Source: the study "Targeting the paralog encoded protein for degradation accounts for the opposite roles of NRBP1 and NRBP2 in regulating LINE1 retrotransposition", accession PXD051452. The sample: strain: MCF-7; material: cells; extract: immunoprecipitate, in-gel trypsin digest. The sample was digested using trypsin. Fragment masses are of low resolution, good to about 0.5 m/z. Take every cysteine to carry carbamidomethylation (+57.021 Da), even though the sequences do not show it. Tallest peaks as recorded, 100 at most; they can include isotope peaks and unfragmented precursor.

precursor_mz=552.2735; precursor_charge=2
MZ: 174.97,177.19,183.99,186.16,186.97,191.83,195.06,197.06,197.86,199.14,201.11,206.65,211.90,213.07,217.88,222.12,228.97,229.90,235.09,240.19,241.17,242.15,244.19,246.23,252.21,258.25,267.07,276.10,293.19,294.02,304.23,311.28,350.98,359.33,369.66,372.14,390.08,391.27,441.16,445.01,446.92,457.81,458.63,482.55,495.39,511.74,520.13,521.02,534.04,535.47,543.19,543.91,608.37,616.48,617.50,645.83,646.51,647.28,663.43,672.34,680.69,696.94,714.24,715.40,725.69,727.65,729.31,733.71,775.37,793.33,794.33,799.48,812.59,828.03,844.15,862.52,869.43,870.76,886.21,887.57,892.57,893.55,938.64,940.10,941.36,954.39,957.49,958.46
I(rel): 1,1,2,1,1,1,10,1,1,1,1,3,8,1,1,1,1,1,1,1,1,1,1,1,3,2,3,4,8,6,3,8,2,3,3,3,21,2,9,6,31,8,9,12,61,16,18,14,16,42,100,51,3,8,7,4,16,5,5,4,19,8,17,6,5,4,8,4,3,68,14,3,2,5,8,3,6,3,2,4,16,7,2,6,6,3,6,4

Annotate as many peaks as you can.
276.10 = y(2) | 390.08 = y(3) | 646.51 = y(5) | 793.33 = y(6) | 892.57 = y(7) | 446.92 = y(7)(2+) | 495.39 = y(8)(2+) | 311.28 = b(3) | 714.24 = b(6) | 957.49 = b(8) | 258.25 = y(2)-18 | 775.37 = y(6)-18 | 195.06 = b(2)-17 | 293.19 = b(3)-18 | 441.16 = b(4)-17 | 543.19 = precursor-18(2+) | 391.27 = y(3) 13C | 715.40 = b(6) 13C | 794.33 = y(6) 13C | 893.55 = y(7) 13C | 958.46 = b(8) 13C

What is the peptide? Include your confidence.
NPVM[+15.9949]E[+14.0157]LNEK
Estimated confidence: 0.90

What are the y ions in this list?
y2, y3, y5, y6, y7 and y8.

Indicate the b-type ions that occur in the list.
b3, b6 and b8.

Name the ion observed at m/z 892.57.
m/z 892.57 = y(7); the last 7 residues (VMELNEK), charge 1+.